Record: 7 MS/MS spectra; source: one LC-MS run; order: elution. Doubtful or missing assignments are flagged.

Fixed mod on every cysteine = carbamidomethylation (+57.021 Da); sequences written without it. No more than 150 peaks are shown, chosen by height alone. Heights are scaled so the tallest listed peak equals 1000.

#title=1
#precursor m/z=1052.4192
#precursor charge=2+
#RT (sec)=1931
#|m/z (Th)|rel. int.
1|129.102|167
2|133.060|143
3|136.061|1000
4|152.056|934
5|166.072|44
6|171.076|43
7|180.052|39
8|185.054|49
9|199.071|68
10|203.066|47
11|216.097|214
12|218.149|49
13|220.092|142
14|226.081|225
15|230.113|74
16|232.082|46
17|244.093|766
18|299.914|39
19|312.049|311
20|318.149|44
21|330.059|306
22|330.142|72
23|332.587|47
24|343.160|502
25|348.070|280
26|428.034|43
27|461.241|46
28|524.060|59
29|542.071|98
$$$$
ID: NEVNGTSEDIKS(ph)EGDTQSN [25%] or NEVNGTS(ph)EDIKSEGDTQSN [20%] or NEVNGT(ph)SEDIKSEGDTQSN [5%] or NEVNGTSEDIKSEGDT(ph)QSN [5%] or something else [45%]
The doubt is over which residue is modified.
Fragment annotation under the best match: 244.093 is b2 | 343.160 is b3 | 226.081 is b2-H2O | 216.097 is a2 | 133.060 is y1 | 220.092 is y2 | 330.142 is y3-H2O | 203.066 is y2-NH3

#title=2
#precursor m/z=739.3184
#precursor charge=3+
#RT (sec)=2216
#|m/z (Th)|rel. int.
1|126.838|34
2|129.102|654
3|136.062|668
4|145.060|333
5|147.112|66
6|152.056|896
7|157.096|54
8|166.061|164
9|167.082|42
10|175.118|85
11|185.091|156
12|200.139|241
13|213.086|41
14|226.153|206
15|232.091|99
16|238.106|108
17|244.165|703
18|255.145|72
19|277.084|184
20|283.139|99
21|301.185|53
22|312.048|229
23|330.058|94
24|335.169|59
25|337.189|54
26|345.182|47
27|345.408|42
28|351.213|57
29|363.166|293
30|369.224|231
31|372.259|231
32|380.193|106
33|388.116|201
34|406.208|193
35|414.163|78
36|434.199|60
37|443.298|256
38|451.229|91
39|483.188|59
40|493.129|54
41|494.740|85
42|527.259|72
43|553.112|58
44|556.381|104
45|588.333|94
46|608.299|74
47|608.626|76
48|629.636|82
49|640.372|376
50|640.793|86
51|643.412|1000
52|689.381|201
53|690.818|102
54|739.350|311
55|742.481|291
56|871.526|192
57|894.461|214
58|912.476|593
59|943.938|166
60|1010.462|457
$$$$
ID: SGSPS(ph)DNSGAEEM(ox)EVSLAKPK [50%] or SGSPSDNS(ph)GAEEM(ox)EVSLAKPK [40%]
The doubt is over which residue is modified.
Fragment annotation under the best match: 643.412 is y6 | 244.165 is y2 | 129.102 is y1-H2O | 145.060 is b2 | 742.481 is y7 | 443.298 is y4 | 372.259 is y3 | 226.153 is y2-H2O | 871.526 is y8 | 943.938 is y18-H3PO4++ | 556.381 is y5 | 232.091 is b3 | 147.112 is y1

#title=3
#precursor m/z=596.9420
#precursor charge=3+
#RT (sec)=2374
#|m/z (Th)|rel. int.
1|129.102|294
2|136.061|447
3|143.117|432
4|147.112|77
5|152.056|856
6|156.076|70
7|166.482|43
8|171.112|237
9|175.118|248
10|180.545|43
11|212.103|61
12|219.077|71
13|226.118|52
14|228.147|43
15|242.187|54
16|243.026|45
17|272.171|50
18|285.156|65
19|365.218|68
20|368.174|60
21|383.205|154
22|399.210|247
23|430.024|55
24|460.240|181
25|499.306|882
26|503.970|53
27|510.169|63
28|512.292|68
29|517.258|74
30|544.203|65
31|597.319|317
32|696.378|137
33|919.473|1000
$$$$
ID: AVNPTM(ox)AAPGS(ph)PSLSHR [99%]
Elemental formula: C71H118N23O27PS
Monoisotopic mass: 1787.8026 Da
Precursor mass error: +0.9 ppm
Bond coverage: 6 of 16
Fragment annotation: 919.473 is y9-H3PO4 | 143.117 is a2 | 175.118 is y1 | 399.210 is y3 | 171.112 is b2 | 460.240 is y9-H3PO4++ | 383.205 is y7-H3PO4++ | 696.378 is y6 | 219.077 is int M(ox)A | 512.292 is y4 | 285.156 is b3 | 212.103 is int NP | 226.118 is int APG

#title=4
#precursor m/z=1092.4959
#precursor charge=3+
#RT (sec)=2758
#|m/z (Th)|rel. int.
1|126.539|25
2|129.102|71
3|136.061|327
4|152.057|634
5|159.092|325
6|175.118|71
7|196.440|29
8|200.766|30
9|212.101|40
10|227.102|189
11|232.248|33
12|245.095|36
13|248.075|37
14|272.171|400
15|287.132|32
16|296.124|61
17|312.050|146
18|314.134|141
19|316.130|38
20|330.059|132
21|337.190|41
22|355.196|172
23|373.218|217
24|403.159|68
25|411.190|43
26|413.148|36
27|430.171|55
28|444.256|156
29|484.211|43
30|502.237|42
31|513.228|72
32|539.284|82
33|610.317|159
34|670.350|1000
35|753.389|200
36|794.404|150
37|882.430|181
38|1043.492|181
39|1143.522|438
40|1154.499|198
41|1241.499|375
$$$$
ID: VSWENPSPEKPSAPESAQLSSSET(ph)PEATPR [85%] or something else [15%]
Elemental formula: C136H212N37O55P
Monoisotopic mass: 3274.4667 Da
Precursor mass error: -0.3 ppm
Bond coverage: 6 of 29
Fragment annotation: 670.350 is y6 | 1143.522 is y11-H3PO4 | 272.171 is y2 | 1241.499 is y11 | 159.092 is immonium W | 373.218 is y3 | 753.389 is y7-H3PO4 | 227.102 is int PE | 882.430 is y8-H3PO4 | 355.196 is int PEK | 610.317 is int PEKPSA | 444.256 is y4 | 314.134 is int SPE | 539.284 is int PSPEK | 513.228 is int PESAQ | 175.118 is y1 | 403.159 is int SWE | 296.124 is int SPE-H2O | 430.171 is int WEN | 212.101 is int NP | 316.130 is int WE | 287.132 is int SAQ

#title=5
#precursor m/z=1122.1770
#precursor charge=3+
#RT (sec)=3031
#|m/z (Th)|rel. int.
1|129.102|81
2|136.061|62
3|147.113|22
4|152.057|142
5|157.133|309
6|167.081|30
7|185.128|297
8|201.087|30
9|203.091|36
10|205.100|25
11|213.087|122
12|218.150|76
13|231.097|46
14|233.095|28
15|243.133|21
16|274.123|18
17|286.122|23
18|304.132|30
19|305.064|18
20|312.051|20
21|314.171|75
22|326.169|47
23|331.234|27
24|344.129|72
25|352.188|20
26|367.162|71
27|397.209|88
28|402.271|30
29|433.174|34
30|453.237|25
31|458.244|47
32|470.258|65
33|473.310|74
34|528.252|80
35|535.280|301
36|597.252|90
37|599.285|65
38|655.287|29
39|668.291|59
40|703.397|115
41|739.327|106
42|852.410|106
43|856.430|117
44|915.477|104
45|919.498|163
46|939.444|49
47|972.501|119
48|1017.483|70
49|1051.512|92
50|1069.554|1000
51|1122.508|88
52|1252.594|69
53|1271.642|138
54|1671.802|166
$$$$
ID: ALETMAEQTTDVVHS(ph)PSTDTTPGPDTEAALAK [80%] or something else [20%]
Fragment annotation: 1069.554 is y11 | 157.133 is a2 | 535.280 is y11++ | 185.128 is b2 | 1671.802 is y17 | 1271.642 is y13 | 213.087 is int PD | 972.501 is y10 | 703.397 is y7 | 915.477 is y9 | 597.252 is int PGPDTE | 397.209 is b4-H2O | 129.102 is y1-H2O | 528.252 is b5-H2O | 218.150 is y2 | 314.171 is b3 | 473.310 is y5 | 367.162 is int PGPD | 599.285 is b6-H2O | 939.444 is y19-H3PO4++ | 458.244 is y9++ | 231.097 is int ET | 433.174 is int ETMA | 201.087 is int AE | 304.132 is int TMA | 402.271 is y4 | 233.095 is int TM | 331.234 is y3 | 205.100 is int TM-CO | 286.122 is int TMA-H2O | 147.113 is y1 | 243.133 is int LE | 305.064 is int HS(ph)

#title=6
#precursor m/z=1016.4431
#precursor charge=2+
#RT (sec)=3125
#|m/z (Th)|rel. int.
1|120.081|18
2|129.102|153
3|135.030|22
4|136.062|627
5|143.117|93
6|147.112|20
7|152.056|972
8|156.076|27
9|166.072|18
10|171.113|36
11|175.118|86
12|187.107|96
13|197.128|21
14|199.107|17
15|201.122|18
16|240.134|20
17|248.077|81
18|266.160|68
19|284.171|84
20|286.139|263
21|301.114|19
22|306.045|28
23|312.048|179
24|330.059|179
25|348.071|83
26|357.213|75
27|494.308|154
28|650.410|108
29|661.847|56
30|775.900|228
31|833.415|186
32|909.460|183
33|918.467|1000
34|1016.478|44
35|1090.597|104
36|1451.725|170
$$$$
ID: GLDVES(ph)YES(ph)LERPLHK [50%] or GLDVESY(ph)ES(ph)LERPLHK [20%] or GLDVES(ph)Y(ph)ESLERPLHK [20%]
The doubt is over which residue is modified.
Fragment annotation under the best match: 286.139 is b3 | 494.308 is y4 | 129.102 is y1-H2O | 650.410 is y5 | 1090.597 is y9-H3PO4 | 143.117 is a2 | 284.171 is y2 | 266.160 is y2-H2O | 171.113 is b2 | 147.112 is y1

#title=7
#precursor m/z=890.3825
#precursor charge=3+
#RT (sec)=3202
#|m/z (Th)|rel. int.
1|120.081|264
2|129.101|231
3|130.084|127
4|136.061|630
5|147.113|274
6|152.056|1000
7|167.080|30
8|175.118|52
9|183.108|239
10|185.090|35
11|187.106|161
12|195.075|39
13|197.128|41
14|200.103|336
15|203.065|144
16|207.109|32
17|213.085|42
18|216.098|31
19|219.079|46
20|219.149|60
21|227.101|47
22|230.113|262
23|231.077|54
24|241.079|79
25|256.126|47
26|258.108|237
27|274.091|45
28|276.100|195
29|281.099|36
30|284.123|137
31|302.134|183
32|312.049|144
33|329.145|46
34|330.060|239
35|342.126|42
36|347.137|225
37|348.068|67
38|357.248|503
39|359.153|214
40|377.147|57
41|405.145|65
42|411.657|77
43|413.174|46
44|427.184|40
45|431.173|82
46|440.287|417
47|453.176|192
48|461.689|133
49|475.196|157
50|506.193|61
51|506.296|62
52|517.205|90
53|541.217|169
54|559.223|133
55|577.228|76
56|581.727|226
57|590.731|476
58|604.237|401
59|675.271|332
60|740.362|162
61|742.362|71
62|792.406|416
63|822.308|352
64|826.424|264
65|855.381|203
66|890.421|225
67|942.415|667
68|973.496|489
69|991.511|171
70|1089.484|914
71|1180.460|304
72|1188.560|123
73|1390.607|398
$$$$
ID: AQM(ox)QEAM(ox)TQEVSDVFSDTTT(ph)PIK [95%]
Elemental formula: C107H174N27O46PS2
Monoisotopic mass: 2668.1285 Da
Precursor mass error: -1.1 ppm
Bond coverage: 15 of 22
Fragment annotation: 1089.484 is y9 | 942.415 is y8 | 357.248 is y3 | 440.287 is y4-H3PO4 | 604.237 is b5 | 1390.607 is y12 | 822.308 is b7 | 200.103 is b2 | 675.271 is b6 | 1180.460 is b10 | 147.113 is y1 | 120.081 is immonium F | 230.113 is int TQ | 258.108 is int QE | 129.101 is y1-H2O | 347.137 is b3 | 359.153 is int TQE | 855.381 is y7 | 276.100 is int QM(ox) | 302.134 is int VSD | 991.511 is y9-H3PO4 | 740.362 is y6 | 187.106 is int VS | 475.196 is b4 | 203.065 is int SD | 284.123 is int VSD-H2O | 130.084 is y1-NH3 | 1188.560 is y10 | 431.173 is int EVSD | 405.145 is int M(ox)QE | 506.193 is int M(ox)TQE | 377.147 is int M(ox)TQ | 219.079 is int AM(ox) | 329.145 is int QEA

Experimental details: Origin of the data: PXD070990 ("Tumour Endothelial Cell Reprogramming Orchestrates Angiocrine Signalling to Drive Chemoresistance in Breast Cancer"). The sample was taken from Mus musculus. The study asks how doxorubicin-induced reprogramming of tumour endothelial cells alters angiocrine signalling and promotes chemoresistance in the MMTV-PyMT mouse breast cancer model. For phosphoproteomics, MMTV-PyMT tumour-derived cancer cells were primed with conditioned media from tumour endothelial cells treated with vehicle or doxorubicin, then treated with vehicle (PBS) or doxorubicin for 45 minutes or 2 days. Cells lysed in 8 M urea, reduced, alkylated, trypsin-bead digested, C18 desalted; phosphopeptides enriched with TiO2; label-free LC-MS/MS on Q Exactive, Mascot search, Pescal quantification. Sample details: strain: MMTV-PyMT tumour-derived cancer cells; material: cultured tumour epithelial cells; time: 2 days; extract: phosphopeptides (TiO2 enrichment). Digest: trypsin. Acquisition instrument: Q Exactive.